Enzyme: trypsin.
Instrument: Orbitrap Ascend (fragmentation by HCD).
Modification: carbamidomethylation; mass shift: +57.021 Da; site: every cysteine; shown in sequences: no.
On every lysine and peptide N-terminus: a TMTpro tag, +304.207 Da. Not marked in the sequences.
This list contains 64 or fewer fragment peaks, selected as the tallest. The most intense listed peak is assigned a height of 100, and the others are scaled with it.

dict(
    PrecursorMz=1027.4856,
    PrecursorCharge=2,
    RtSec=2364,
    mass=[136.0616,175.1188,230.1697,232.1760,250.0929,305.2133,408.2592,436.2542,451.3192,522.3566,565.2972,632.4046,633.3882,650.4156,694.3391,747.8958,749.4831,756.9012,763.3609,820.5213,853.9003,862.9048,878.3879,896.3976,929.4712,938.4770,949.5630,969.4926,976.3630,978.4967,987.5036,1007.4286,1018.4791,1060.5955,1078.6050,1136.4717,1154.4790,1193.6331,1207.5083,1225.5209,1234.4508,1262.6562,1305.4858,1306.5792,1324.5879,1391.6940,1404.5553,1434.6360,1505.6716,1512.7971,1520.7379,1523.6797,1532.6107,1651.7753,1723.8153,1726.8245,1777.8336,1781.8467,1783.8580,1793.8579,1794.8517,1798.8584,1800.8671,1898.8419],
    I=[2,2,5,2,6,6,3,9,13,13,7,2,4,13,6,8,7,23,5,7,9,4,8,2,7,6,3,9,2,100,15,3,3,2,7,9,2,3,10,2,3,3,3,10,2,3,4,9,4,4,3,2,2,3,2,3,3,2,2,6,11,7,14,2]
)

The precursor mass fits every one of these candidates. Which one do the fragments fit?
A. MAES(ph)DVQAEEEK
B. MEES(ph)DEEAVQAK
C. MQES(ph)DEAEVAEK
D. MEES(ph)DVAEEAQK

It's B: MEES(ph)DEEAVQAK.

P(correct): 99%
Assignments:
- precursor-98^2+, 978.4967
- y3, 650.4156
- y1, 451.3192
- y2, 522.3566
- b9-98, 1306.5792
- b8-98, 1207.5083
- b1, 436.2542
- b7-98, 1136.4717
- b10-98, 1434.6360
- b5-98, 878.3879
- y4, 749.4831
- y5, 820.5213
- y7, 1078.6050
- b2, 565.2972
- b3, 694.3391
- whole tag, 305.2133
- b4-98, 763.3609
- b11-98, 1505.6716
- y3-17, 633.3882
- b9, 1404.5553
- y6, 949.5630
- y11-98, 1520.7379
- b7, 1234.4508
- y8, 1193.6331
- y9-98, 1262.6562
- precursor-18^2+, 1018.4791
- b6-98, 1007.4286
- b8, 1305.4858
- a1, 408.2592
- y10-98, 1391.6940
- y7-18, 1060.5955
- b10, 1532.6107
- b5, 976.3630
- y3-18, 632.4046